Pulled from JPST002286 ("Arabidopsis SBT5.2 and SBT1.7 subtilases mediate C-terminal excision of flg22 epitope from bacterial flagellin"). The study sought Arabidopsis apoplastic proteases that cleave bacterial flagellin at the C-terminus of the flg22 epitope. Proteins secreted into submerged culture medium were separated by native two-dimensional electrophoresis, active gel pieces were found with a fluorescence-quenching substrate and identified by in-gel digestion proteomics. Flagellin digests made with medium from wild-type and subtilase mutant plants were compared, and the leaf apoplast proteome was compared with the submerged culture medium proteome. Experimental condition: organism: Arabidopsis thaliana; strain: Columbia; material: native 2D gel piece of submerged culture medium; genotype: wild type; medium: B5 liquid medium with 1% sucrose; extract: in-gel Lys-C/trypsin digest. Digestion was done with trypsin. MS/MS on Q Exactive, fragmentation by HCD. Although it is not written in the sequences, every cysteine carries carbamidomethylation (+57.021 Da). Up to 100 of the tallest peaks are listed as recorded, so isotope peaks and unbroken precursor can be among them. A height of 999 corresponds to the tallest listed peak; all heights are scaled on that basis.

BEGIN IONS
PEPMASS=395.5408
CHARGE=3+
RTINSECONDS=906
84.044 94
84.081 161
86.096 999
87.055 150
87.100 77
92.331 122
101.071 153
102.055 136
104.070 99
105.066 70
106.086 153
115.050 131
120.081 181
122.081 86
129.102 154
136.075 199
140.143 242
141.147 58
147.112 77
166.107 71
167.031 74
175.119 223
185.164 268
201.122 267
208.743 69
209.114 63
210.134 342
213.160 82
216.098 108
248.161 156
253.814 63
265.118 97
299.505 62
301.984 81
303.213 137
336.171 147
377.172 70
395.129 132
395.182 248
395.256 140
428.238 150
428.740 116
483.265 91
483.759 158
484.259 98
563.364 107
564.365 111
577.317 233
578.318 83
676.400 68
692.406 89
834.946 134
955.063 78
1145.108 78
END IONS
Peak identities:
m/z 175.12: y1 +R
m/z 303.21: y2 +K
m/z 563.36: y4 +FI
m/z 692.41: y5 +E
m/z 428.24: y6²⁺ +Y
m/z 115.05: b2 +GG
m/z 483.27: y7-H2O²⁺
m/z 483.76: y7-NH3²⁺
m/z 87.06: a2
m/z 84.04: imm. E-H2O
m/z 84.08: imm. K-NH3
m/z 86.10: imm. L/I
m/z 101.07: imm. Q
m/z 102.06: imm. E
m/z 120.08: imm. F
m/z 136.08: imm. Y
m/z 87.10: imm. L/I+i
m/z 428.74: y6²⁺+i
m/z 484.26: y7-NH3²⁺+i
Peptide call: GGSQYEFIKR (prob. 99%)
Mods: none
Chemical formula: C53H81N15O16
Calculated mass: 1183.5986 Da
Bonds covered: 6 of 9
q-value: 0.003
Measured neutral mass: 1183.601 Da
Order taken from the database: S3-Q4, F7-I8